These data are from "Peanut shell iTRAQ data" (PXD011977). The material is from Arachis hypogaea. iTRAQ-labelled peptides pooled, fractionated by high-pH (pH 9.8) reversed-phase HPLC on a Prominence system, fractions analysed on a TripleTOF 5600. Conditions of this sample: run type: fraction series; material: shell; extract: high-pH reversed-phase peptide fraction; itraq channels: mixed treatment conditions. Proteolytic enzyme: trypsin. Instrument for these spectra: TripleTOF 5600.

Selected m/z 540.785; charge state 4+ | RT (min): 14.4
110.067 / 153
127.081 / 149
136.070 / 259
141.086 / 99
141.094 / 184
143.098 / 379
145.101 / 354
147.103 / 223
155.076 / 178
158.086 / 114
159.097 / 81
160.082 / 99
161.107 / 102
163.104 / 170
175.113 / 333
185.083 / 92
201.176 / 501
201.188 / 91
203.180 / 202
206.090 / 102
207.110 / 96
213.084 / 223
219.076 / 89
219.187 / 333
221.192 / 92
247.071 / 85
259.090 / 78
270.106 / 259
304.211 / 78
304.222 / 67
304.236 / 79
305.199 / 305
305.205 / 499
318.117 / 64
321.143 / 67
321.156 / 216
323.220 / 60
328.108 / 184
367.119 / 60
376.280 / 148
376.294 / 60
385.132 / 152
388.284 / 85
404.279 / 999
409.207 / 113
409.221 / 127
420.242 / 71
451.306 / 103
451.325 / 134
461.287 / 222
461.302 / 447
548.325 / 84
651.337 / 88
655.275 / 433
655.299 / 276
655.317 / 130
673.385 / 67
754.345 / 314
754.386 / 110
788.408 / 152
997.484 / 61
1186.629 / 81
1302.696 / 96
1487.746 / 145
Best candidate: (itraq8)-VGPDDADK(itraq8)VDMAYR
Posterior probability: 99%
Not ruled out: -
Mods: an iTRAQ 8-plex tag on the N-terminus and an iTRAQ 8-plex tag on K8
Calculated monoisotopic mass: 2159.1142 Da
Intensity explained: 29%
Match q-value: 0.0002
Labelled peaks: 404.279 (b1); 461.302 (b2); 754.345 (y6); 655.299 (y5); 270.106 (internal-GPD); 321.156 (y2-17); 385.132 (internal-GPDD); 788.408 (b5); 376.280 (a1); 1487.746 (y10); 409.221 (y3); 651.337 (y8^2+); 673.385 (b4)